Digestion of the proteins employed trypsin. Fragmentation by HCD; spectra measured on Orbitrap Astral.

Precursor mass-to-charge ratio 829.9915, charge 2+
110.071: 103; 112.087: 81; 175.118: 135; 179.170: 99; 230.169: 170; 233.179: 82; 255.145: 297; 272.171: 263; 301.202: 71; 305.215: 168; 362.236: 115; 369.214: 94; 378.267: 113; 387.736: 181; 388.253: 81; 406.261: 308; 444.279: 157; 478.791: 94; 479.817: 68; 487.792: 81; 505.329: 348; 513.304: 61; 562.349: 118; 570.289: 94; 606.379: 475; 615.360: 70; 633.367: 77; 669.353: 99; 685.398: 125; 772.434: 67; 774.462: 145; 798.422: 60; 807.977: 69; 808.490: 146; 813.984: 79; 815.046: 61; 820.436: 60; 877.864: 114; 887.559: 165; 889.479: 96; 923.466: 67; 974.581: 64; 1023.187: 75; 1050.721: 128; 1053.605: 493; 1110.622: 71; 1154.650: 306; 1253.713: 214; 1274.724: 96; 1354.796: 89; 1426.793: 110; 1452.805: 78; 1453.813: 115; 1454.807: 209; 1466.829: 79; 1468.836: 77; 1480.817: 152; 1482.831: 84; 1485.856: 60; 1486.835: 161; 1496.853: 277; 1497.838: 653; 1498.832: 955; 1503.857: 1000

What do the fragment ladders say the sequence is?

Precursor record: m/z 829.9915 | charge 2+ | neutral mass 1657.968 Da.

The y ladder begins at 19.018 (water plus a proton) and is read from the C-terminus:
y1 175.118: +156.100 = R
y2 272.171: +97.053 = P
y? 685.398: +413.227 = an unresolved gap
y? 772.434: +87.036 = S
y? 1053.605: +281.171 = an unresolved gap
y? 1154.650: +101.045 = T
y? 1253.713: +99.063 = V
Last y -> MH+ (whole peptide): 405.26 = T with the terminal +304.21

The b-ion series, read from the N-terminus, with a start of 1.007 (one proton):
b1 406.261: +405.254 = T with the terminal +304.21
b2 505.329: +99.068 = V
b3 606.379: +101.050 = T
b5 774.462: +168.083 = a gap that could be A + P
b6 887.559: +113.097 = L/I
b7 974.581: +87.022 = S
b? 1274.724: +300.143 = an unresolved gap
Step from the final b ion to the whole peptide (MH+ - H2O): 366.24 = an unresolved gap

The complement of y 272.171 lies 113.09 from b 1274.724: L/I

These steps get as far as (tmtpro)-TVT[168.083]LS[300.143]LPR, leaving the gaps open. Any L could be I.

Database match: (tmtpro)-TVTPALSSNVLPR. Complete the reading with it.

168.083 = PA (calculated 168.090)
300.143 = SNV (calculated 300.143)
Calculated mass 1657.969 Da; observed 1657.968 Da.

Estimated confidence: 0.99
Assigned peaks: 175.118 y1, 272.171 y2, 685.398 y6, 772.434 y7, 1053.605 y10, 1154.650 y11, 1253.713 y12, 406.261 b1, 505.329 b2, 606.379 b3, 774.462 b5, 887.559 b6, 974.581 b7, 1274.724 b10, 255.145 y2-NH3, 378.267 a1, 369.214 internal VTPA, 570.289 internal PALSSN, 112.087 imm R-NH3, 305.215 intact tag